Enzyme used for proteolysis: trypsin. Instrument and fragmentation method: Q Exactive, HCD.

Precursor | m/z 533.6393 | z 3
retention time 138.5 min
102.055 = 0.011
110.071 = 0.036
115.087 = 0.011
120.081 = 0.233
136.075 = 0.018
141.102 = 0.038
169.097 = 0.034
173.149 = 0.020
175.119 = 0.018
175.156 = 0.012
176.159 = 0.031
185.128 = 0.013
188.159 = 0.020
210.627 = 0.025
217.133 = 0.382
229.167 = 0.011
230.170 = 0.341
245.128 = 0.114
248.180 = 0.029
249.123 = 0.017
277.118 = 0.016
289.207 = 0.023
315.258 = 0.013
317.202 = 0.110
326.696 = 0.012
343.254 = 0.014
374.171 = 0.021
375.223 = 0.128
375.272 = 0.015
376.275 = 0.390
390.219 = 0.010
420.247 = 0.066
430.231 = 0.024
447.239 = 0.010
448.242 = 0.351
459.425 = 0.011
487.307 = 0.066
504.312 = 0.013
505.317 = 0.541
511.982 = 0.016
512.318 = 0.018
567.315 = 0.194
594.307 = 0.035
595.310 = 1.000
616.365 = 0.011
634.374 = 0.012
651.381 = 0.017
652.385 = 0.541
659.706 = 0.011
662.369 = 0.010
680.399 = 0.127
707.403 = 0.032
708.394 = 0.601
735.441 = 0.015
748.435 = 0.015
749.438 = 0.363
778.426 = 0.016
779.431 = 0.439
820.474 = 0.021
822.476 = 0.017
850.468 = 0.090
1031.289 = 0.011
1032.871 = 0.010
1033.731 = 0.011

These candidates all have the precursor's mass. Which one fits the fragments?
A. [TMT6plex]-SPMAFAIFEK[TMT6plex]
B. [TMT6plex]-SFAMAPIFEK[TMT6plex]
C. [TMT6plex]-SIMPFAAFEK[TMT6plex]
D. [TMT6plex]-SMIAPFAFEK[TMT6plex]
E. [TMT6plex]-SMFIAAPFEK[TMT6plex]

Option E.

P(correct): 99%
Matched peaks: {"595.31": "b3", "708.39": "b4", "505.32": "y2", "652.39": "y3", "779.43": "b5", "376.28": "y1", "217.13": "int(PF-CO)", "749.44": "y4", "448.24": "b2", "230.17": "whole tag", "120.08": "imm. F", "567.32": "a3", "375.22": "y4^2", "680.40": "a4", "245.13": "int(PF)", "317.20": "b1", "850.47": "b6", "420.25": "a2", "487.31": "y2-H2O", "141.10": "int(AP-CO)", "169.10": "int(AP)", "430.23": "b2-H2O", "289.21": "a1", "374.17": "int(PFE)", "820.47": "y5", "249.12": "int(FE-CO)", "822.48": "a6", "277.12": "int(FE)", "185.13": "int(IA)", "634.37": "y3-H2O", "326.70": "y3^2", "102.06": "imm. E"}